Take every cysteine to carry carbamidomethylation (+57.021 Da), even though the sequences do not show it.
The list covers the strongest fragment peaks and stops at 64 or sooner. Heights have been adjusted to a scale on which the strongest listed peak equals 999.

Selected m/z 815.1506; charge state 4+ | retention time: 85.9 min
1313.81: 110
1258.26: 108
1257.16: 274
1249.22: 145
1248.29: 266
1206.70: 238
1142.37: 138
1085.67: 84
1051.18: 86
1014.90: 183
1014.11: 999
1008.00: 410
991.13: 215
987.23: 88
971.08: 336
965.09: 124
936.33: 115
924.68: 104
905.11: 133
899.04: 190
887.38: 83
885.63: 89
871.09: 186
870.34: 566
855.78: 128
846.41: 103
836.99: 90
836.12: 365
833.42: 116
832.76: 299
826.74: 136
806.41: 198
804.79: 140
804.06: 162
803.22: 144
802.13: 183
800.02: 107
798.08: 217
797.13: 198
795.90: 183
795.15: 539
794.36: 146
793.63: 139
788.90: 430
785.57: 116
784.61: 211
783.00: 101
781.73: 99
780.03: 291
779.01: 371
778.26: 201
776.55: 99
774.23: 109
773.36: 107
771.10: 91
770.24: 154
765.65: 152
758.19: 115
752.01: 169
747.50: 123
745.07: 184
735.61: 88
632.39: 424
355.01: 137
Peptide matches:
1. AFEDTEITHIDDTVDPVRDLETISQELR (almost certain, 99%)
Molecular formula: C139H221N37O53; Calculated mass: 3256.5735 Da; Share of listed intensity explained: 35%
Interpreted peaks:
mz,ion
632.39,y5
745.07,b13^2
794.36,b14^2
806.41,b7
836.12,y14^2
846.41,y7
885.63,y15^2
936.33,y16^2
971.08,y25^3
991.13,b26^3
1014.11,y26^3
1051.18,y18^2
1085.67,b19^2
1142.37,b20^2
1206.70,b21^2
1248.29,b22-H2O^2
1257.16,b22^2
1313.81,b23^2

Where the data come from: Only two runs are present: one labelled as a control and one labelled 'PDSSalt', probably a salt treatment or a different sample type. Peptides were produced with trypsin as the protease. Ion dissociation was performed by CID. Fragment tolerance: 0.5 m/z.